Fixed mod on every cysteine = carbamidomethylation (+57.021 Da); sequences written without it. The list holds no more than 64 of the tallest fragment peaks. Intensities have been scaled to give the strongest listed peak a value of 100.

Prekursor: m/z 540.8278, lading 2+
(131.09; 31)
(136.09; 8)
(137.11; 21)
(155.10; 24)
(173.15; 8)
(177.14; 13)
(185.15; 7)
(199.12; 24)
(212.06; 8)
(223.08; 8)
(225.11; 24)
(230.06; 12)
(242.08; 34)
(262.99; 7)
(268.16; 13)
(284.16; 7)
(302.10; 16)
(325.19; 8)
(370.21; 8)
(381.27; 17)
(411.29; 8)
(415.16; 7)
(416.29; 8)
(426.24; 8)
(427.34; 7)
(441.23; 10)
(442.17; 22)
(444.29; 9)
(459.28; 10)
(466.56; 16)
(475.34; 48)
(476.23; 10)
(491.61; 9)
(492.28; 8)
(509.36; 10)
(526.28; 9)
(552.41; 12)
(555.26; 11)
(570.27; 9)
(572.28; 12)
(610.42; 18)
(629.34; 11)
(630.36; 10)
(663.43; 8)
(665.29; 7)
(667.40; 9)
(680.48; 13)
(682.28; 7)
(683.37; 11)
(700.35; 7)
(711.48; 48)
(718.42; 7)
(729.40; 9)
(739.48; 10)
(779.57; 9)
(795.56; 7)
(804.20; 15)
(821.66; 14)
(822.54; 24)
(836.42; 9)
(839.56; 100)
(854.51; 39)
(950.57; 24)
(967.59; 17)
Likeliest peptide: LQQTTQLIK(+8) 99%
Mods: a heavy SILAC label on K9 | Molecular formula: C41[13C]6H85N11[15N]2O15 | Calculated mass: 1079.6430 Da | Precursor error: -1.8 ppm | Share of listed intensity explained: 47% | Cleavages seen: 8 of 8 | Neutral mass: 1079.641 Da
Peaks accounted for: y7 at 839.56 | y6 at 711.48 | y8-18(2+) at 475.34 | b2 at 242.08 | y1 at 155.10 | b2-17 at 225.11 | y1-18 at 137.11 | y5 at 610.42 | y8 at 967.59 | y3 at 381.27 | y2 at 268.16 | b5 at 572.28 | b6-17 at 683.37 | b5-17 at 555.26 | y4 at 509.36 | b3 at 370.21 | y7-18(2+) at 411.29 | y4-17 at 492.28 | b6 at 700.35 | b7-18 at 795.56 | b6-18 at 682.28

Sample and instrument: Species of origin: Homo sapiens. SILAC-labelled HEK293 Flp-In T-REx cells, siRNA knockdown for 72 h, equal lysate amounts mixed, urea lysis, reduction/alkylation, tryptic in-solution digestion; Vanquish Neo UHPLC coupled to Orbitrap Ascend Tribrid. Cleavage enzyme: trypsin. MS/MS on Orbitrap Ascend, fragmentation by HCD. Fragment m/z values are accurate only to about 0.5.